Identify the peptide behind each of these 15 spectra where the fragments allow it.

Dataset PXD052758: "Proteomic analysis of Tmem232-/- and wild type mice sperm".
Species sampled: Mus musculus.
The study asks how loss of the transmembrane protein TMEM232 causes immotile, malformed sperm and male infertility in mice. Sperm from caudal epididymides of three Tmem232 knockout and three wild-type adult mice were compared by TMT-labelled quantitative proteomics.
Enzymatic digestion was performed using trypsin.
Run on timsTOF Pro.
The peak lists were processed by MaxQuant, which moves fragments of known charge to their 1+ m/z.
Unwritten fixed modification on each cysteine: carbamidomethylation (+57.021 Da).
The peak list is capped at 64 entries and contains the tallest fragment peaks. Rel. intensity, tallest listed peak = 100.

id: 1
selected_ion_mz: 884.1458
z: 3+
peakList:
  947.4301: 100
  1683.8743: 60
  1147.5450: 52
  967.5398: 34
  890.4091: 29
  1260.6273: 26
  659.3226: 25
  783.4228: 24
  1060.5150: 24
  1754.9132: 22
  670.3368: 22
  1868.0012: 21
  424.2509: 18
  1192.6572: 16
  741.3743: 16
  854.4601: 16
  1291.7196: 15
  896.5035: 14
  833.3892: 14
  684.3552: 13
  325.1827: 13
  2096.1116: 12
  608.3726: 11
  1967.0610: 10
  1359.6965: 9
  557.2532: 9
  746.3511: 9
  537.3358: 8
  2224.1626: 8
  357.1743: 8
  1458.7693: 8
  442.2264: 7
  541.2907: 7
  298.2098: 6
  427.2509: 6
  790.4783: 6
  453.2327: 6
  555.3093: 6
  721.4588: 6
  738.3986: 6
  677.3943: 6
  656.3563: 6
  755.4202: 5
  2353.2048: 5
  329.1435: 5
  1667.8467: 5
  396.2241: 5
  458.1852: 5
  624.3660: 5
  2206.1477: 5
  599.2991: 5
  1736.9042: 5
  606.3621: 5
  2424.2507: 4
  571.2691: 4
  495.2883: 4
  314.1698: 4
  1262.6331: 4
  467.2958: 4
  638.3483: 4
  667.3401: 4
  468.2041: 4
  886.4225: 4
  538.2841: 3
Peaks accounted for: b3 298.2098 | int(LAE) 314.1698 | int(AEQ) 329.1435 | int(QEV) 357.1743 | int(APQV) 396.2241 | int(PQVV) 424.2509 | b4 427.2509 | int(LAEQ) 442.2264 | int(AEQE) 458.1852 | int(PQVVL) 537.3358 | b5-17 538.2841 | b5 555.3093 | int(PQVVLS) 624.3660 | a6 656.3563 | y5 659.3226 | b6 684.3552 | y6 746.3511 | b7 783.4228 | y7 833.3892 | y8 890.4091 | b8 896.5035 | y9 947.4301 | b9 967.5398 | y10 1060.5150 | y11 1147.5450 | b11 1192.6572 | y12 1260.6273 | b12 1291.7196 | y13 1359.6965 | y14 1458.7693 | y16 1683.8743 | y17-18 1736.9042 | y17 1754.9132 | y18 1868.0012 | y19 1967.0610 | y20 2096.1116 | y21-18 2206.1477 | y21 2224.1626 | y22 2353.2048 | y23 2424.2507
Rank 1: LLAEQEVLAPQVVLSLGGSSPYHSR (99%)

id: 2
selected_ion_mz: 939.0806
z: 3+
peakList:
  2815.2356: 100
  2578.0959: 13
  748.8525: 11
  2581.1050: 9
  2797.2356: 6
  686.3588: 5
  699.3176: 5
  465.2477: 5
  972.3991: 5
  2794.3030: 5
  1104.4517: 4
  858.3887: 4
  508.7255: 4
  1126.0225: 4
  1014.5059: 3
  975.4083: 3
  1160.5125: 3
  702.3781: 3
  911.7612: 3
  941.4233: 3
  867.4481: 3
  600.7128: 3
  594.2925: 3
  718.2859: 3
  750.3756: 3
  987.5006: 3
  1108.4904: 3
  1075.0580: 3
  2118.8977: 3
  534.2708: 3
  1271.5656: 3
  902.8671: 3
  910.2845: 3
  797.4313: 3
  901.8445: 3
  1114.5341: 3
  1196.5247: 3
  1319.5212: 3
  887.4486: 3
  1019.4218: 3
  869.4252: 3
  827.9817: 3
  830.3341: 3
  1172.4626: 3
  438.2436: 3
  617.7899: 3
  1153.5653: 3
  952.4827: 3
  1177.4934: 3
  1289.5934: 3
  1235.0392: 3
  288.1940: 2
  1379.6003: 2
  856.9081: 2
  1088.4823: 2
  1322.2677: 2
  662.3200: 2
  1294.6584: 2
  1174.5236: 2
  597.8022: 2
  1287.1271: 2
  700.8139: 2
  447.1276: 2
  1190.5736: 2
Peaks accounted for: b4 465.2477 | y7^2 508.7255 | b12^2 699.3176 | b13^2 748.8525 | b15^2 856.9081 | b8 867.4481 | b9 1014.5059 | y10 1319.5212 | b12-18 1379.6003 | y17 2118.8977 | prec 2815.2356
Rank 1: HVVETMGLFHDMVSESCENYFQR (90%)

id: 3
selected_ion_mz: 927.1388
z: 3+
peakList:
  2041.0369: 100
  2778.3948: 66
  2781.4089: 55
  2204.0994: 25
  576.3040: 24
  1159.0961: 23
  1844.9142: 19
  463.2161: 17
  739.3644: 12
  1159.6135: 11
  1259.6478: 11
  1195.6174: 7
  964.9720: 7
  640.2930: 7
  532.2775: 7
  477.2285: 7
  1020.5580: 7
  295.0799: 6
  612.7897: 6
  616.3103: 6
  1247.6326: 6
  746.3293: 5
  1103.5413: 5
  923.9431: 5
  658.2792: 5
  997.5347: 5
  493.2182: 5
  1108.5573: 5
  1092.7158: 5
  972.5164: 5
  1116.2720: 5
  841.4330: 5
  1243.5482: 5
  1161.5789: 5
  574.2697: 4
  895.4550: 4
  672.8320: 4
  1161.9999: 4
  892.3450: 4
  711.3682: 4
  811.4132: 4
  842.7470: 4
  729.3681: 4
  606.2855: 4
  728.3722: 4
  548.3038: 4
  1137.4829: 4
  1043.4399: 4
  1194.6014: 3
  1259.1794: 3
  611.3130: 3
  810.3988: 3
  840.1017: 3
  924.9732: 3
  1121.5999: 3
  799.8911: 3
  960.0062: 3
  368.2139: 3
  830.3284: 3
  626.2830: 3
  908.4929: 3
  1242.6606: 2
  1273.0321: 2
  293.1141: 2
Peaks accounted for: b4 463.2161 | a5 548.3038 | y4 574.2697 | b5 576.3040 | a6 711.3682 | b6 739.3644 | y13^2 810.3988 | y19^2 1159.0961 | y20^2 1194.6014 | y15 1844.9142 | y17 2041.0369 | y18 2204.0994
Rank 1: VYEALYPVPQHELQQGQKPDFHR (90%)

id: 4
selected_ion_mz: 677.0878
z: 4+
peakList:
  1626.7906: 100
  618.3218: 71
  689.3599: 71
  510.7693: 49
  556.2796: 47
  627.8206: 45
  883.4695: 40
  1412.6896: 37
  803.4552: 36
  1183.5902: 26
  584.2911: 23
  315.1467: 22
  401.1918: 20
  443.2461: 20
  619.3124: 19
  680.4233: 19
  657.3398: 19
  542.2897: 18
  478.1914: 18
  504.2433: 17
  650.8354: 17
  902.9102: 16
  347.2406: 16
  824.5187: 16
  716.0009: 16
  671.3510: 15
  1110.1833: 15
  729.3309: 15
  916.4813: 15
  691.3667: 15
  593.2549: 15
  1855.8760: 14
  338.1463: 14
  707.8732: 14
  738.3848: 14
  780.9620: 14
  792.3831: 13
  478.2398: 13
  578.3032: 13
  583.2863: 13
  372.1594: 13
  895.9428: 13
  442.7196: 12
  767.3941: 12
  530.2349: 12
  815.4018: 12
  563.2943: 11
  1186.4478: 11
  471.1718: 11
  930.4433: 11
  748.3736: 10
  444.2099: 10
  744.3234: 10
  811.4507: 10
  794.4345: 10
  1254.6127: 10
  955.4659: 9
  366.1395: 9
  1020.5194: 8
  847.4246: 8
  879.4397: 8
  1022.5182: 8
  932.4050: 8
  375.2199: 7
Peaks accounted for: int(AGW) 315.1467 | int(EAH) 338.1463 | y3 375.2199 | b9^2 510.7693 | b10-18^2 583.2863 | b5 584.2911 | y5 618.3218 | b11^2 627.8206 | y6-18 671.3510 | y6 689.3599 | b22^3 815.4018 | b8 883.4695 | y8 916.4813 | b9 1020.5194 | b10 1183.5902 | b11 1254.6127 | b13 1412.6896 | b15 1626.7906
Rank 1: VEAHFSLVHYAGTVDYNIAGWLDK (99%)

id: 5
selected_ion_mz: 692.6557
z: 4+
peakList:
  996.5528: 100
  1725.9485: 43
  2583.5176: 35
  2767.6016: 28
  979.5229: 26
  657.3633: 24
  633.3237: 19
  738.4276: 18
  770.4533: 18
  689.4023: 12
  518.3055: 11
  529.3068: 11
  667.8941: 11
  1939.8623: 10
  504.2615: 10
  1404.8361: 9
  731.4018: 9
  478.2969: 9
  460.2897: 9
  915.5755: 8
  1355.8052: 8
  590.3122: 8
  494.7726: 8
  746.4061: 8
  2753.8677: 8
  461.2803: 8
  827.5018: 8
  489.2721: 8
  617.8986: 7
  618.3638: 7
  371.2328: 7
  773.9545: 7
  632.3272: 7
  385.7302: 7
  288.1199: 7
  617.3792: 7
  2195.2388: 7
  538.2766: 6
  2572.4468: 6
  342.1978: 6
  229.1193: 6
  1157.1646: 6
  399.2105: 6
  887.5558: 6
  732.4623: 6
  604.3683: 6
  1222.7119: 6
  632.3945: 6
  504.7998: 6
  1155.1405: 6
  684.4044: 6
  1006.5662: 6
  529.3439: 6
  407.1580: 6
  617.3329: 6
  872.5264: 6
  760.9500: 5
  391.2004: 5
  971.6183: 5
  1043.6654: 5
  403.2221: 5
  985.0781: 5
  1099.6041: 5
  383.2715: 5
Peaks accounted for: int(EV) 229.1193 | y6^2 385.7302 | b4 460.2897 | int(FLEV) 489.2721 | y4 529.3068 | y5 657.3633 | b6-18 684.4044 | y17^3 689.4023 | y6 770.4533 | y8-17 979.5229 | y8 996.5528 | y10 1222.7119 | y14 1725.9485 | y18 2195.2388 | y21 2583.5176 | prec 2767.6016
Rank 1: AIKFLEVIKPFCVILPEIQKPER (90%)

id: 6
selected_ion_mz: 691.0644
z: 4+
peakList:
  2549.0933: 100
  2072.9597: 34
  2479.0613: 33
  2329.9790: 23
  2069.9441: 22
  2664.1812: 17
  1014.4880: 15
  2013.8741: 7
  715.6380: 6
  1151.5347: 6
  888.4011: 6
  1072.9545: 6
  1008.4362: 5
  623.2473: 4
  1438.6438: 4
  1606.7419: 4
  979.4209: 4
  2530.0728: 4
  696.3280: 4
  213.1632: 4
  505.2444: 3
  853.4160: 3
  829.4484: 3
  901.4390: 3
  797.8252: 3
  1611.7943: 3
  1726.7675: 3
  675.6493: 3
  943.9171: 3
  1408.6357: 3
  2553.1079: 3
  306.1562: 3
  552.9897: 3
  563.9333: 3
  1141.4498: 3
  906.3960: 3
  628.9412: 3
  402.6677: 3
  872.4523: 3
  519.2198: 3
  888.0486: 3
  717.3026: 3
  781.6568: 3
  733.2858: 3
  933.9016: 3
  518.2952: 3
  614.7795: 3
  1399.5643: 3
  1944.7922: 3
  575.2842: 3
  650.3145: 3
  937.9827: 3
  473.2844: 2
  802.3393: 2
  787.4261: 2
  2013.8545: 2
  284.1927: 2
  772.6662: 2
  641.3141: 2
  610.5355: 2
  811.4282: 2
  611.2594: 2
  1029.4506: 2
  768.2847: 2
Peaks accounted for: b2 213.1632 | b3 284.1927 | y16^3 628.9412 | y18^3 715.6380 | y22^3 888.0486 | y16-18^2 933.9016 | b8 1014.4880 | y18^2 1072.9545 | y10 1151.5347 | y12 1408.6357 | y17 2013.8545 | b21 2530.0728 | y21 2549.0933
Rank 1: VIAFWMEHSHDQEHGGFFTCLGR (90%)

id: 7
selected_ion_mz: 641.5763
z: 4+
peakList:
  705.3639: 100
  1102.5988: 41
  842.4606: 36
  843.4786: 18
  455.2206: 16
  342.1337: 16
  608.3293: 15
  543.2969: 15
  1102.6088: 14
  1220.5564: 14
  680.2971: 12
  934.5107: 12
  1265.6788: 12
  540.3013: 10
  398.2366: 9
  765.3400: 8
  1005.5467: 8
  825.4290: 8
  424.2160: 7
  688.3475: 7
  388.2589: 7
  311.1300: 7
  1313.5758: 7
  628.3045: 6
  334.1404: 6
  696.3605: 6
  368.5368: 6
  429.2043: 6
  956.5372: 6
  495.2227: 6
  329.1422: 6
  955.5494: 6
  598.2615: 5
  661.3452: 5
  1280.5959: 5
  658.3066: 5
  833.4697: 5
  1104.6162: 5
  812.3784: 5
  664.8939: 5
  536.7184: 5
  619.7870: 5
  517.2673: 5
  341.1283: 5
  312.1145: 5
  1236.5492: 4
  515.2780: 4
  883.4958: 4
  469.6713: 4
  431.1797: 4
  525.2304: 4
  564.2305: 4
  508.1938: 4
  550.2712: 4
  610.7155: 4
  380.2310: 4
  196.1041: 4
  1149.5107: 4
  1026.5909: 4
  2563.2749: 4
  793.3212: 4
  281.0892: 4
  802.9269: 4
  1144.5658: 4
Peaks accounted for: int(PATK) 398.2366 | y12^2 664.8939 | b6-18 680.2971 | y6-17 688.3475 | y6 705.3639 | y7 833.4697 | y8 934.5107 | y9 1005.5467 | y10 1102.5988 | b20^2 1144.5658 | prec 2563.2749
Rank 1: GKHCNTWSYTLIPATKPGQFTR (90%)

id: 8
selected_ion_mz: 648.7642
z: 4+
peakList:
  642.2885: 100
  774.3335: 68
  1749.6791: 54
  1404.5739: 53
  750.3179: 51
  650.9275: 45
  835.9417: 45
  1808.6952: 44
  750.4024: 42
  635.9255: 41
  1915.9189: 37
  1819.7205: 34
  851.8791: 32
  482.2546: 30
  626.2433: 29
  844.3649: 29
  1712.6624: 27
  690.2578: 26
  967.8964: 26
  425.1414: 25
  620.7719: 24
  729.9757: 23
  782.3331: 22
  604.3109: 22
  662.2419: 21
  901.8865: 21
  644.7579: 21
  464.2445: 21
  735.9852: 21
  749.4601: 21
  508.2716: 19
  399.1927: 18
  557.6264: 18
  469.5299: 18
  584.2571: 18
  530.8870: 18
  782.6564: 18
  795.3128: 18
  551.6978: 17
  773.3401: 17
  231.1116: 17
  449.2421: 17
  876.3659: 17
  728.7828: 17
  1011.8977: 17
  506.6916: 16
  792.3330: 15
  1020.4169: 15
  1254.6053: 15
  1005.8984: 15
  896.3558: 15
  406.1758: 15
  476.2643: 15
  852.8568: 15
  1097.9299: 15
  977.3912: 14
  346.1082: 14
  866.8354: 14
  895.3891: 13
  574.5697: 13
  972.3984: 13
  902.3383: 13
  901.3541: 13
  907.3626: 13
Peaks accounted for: y8 972.3984 | b12 1404.5739 | b15 1749.6791
Rank 1: DEELLTESEENDSEEGSEEMYK (60%)

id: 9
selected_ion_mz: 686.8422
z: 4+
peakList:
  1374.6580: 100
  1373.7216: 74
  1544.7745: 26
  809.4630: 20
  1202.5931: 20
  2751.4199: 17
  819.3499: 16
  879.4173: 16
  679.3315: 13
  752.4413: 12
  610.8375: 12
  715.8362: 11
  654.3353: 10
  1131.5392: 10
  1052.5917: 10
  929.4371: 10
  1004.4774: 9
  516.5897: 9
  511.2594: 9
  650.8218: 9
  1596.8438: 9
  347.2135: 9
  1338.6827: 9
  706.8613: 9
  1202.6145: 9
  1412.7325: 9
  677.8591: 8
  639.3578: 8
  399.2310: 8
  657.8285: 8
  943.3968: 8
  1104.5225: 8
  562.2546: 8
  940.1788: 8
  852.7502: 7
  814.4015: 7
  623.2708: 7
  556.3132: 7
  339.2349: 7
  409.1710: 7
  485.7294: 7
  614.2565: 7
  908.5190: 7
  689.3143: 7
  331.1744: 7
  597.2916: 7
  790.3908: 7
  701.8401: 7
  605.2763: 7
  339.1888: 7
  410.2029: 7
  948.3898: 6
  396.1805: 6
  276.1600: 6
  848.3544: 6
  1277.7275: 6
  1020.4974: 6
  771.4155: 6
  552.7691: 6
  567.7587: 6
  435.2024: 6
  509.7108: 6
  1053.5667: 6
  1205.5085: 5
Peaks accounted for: y5^2 339.1888 | b3 399.2310 | b8-17^2 509.7108 | b4-17 511.2594 | y9^2 552.7691 | y11^2 657.8285 | b12^2 715.8362 | y14-17^2 790.3908 | b6 819.3499 | y7 879.4173 | b7 948.3898 | y18-17^2 1020.4974 | y9 1104.5225 | b10 1205.5085 | y14 1596.8438
Rank 1: ELRECMESLGKPLPPQSDKCEIK (90%)

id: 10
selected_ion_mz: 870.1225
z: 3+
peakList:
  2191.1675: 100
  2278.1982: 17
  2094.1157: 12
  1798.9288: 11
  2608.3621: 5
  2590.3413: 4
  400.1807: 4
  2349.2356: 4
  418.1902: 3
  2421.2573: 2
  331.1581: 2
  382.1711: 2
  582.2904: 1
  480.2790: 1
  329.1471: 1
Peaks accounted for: int(AEQ) 329.1471 | b4 331.1581 | b5-18 400.1807 | b5 418.1902 | int(PVVPS) 480.2790 | y16 1798.9288 | y19 2094.1157 | y20 2191.1675 | y21 2278.1982 | y22 2349.2356 | prec 2608.3621
Rank 1: TSAASPPVVPSAEQSRPIVEEELSK (60%)

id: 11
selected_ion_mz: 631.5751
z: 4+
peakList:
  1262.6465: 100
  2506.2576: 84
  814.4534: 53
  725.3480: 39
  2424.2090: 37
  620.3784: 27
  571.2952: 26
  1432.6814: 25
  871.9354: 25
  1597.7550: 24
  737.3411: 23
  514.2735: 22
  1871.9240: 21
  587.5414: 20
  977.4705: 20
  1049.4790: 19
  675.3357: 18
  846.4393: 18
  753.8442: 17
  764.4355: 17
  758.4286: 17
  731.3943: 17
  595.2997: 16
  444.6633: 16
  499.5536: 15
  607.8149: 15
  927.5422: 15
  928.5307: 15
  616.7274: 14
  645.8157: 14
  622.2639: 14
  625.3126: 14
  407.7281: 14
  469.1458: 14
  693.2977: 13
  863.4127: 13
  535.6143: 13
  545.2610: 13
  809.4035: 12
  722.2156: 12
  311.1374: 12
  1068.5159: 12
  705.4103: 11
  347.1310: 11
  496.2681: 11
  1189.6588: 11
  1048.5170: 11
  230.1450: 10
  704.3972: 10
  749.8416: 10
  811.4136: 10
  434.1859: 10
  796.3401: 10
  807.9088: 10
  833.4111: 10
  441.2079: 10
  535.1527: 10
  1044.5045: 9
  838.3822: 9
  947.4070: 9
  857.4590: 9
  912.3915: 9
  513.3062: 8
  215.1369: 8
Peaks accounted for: y7^2 407.7281 | int(HFTK) 514.2735 | y5 620.3784 | b11^2 725.3480 | y7 814.4534 | y14-17^2 863.4127 | y14^2 871.9354 | y8 927.5422 | b11-17 1432.6814 | y19 2424.2090
Rank 1: VHRPYKEDYFNFLGHFTKPK (90%)

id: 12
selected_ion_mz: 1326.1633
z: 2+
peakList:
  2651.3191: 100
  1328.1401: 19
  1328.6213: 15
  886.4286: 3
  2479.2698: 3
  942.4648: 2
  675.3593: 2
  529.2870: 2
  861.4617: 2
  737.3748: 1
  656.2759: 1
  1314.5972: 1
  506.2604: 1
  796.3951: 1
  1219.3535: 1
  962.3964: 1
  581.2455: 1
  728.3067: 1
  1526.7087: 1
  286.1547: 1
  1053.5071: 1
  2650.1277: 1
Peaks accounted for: b8 962.3964 | y20 2479.2698 | prec 2651.3191
Rank 1: GDNVYEFHLEFLDLVKPEPAYR (60%)

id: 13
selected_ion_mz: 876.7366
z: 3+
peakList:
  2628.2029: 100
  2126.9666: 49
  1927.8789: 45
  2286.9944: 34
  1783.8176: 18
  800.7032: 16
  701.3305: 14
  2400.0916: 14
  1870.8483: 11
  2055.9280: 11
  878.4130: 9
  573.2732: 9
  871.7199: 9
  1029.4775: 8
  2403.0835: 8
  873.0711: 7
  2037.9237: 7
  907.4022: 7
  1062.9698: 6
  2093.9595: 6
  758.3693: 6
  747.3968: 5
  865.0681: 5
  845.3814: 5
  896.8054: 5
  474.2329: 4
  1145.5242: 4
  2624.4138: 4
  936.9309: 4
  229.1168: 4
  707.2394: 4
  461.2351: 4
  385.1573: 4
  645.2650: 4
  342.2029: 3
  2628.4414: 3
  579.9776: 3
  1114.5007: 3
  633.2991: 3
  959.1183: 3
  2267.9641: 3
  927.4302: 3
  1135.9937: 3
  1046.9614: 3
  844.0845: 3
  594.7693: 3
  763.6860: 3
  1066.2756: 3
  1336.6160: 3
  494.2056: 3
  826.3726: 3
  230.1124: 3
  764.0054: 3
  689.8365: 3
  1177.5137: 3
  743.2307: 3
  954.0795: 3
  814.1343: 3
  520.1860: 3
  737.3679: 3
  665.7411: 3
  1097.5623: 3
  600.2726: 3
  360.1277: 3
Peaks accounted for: b2 229.1168 | b3 342.2029 | y5 461.2351 | b5 573.2732 | b13^2 689.8365 | b6 701.3305 | b14-18^2 737.3679 | y23^3 800.7032 | b8 845.3814 | y17 1783.8176 | y18 1870.8483 | y19 1927.8789 | y20-18 2037.9237 | y20 2055.9280 | y21 2126.9666 | y22 2286.9944 | y23 2400.0916 | prec 2628.2029
Rank 1: VELCAQGSPDLAHLDDGPYEAGGEK (90%)

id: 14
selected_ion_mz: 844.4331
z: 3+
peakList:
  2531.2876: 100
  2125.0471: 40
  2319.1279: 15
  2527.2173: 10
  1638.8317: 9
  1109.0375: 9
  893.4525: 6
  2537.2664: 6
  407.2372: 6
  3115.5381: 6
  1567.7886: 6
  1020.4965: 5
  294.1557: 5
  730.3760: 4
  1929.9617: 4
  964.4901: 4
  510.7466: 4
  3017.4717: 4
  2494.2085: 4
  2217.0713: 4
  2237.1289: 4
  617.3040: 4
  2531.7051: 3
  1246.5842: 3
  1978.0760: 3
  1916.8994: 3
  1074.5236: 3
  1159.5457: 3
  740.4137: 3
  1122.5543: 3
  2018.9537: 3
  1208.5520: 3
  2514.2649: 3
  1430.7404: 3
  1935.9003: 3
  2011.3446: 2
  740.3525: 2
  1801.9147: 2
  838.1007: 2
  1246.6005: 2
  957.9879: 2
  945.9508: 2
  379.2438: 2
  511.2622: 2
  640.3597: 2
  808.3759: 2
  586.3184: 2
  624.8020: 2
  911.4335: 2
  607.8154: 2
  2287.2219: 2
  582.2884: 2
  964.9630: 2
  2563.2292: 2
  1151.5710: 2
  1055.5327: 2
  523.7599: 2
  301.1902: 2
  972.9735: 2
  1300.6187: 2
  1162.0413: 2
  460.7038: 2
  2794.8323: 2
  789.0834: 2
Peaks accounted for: b3 294.1557 | a4 379.2438 | b4 407.2372 | y11^2 607.8154 | y6 617.3040 | y7 730.3760 | b7 740.4137 | y8 893.4525 | b17^2 957.9879 | y9 964.4901 | y17^2 964.9630 | b13 1430.7404 | b14 1567.7886 | b15 1638.8317 | b16 1801.9147 | y19 2125.0471
Rank 1: VGHIPVHFTDVDLHAYIVGNDGR (90%)

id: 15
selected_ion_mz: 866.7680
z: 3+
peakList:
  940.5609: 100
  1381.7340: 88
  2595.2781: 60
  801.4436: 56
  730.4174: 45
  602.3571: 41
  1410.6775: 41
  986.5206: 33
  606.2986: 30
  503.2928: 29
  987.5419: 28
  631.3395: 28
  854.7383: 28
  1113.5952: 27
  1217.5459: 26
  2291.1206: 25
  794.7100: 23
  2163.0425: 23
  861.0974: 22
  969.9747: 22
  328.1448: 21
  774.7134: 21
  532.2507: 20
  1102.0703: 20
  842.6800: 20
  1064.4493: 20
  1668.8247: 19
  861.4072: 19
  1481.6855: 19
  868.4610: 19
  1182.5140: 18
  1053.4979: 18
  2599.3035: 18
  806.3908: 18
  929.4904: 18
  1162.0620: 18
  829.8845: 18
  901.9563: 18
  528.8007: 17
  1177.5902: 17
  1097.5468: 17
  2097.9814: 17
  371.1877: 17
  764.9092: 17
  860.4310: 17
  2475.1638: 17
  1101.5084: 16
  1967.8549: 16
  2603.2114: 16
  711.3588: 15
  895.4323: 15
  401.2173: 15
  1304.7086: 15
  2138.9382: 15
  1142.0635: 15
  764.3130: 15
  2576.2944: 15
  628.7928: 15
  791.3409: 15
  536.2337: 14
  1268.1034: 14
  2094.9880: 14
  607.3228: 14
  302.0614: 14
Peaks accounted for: b4-18 401.2173 | y4 503.2928 | y5 602.3571 | y6 730.4174 | y13^2 764.9092 | prec-17^3 861.0974 | y8 940.5609 | b11 1217.5459 | y12 1381.7340 | y19-17 2163.0425
Rank 1: FATVSTDFNSFPETNPIQVTVQR (90%)